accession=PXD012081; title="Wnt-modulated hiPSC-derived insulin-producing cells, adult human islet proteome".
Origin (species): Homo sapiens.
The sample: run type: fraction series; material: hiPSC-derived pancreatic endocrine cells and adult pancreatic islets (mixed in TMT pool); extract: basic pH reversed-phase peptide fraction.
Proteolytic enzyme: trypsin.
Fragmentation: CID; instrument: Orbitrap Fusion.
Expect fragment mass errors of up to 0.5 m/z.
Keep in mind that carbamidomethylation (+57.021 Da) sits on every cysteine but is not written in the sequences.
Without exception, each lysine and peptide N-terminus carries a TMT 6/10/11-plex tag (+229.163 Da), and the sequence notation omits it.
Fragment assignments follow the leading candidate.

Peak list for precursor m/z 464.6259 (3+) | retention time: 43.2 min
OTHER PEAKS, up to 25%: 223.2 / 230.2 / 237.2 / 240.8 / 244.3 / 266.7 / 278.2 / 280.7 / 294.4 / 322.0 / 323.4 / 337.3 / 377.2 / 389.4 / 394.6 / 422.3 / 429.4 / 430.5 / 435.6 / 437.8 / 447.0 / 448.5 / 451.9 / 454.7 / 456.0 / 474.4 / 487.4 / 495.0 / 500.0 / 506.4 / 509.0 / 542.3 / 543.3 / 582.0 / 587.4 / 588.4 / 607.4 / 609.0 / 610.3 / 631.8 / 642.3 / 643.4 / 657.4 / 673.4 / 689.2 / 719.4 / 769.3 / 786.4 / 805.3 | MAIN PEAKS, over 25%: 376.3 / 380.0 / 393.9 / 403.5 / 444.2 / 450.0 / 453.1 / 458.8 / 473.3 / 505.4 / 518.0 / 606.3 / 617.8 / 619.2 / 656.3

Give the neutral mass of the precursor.
1390.856 Da. Working: subtract the proton mass 1.00728 from the m/z, then multiply by 3.

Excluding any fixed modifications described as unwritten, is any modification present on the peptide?
No modification to report.

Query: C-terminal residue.
Lysine [K].

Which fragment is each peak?
mz,ion
376.3,y1+ +K
505.4,y2+ +E
606.3,y3+ +T
719.4,y4+ +L
473.3,b2+ +RS
237.2,b2++
280.7,b3++ +S
673.4,b4+ +L
337.3,b4++
786.4,b5+ +L
393.9,b5++
444.2,b6++ +T
509.0,b7++ +E
487.4,y2-H2O+
542.3,b3-H2O+
543.3,b3-NH3+
458.8,p-H2O+++
377.2,y1+ isotope
474.4,b2+ isotope
506.4,y2+ isotope
607.4,y3+ isotope

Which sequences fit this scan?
{"RSSLLTEK": 0.99}

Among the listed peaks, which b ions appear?
b2, b3, b4, b5, b6 and b7.

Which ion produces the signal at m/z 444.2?
Peak at m/z 444.2, assigned b6++: the first 6 residues (RSSLLT), charge 2+.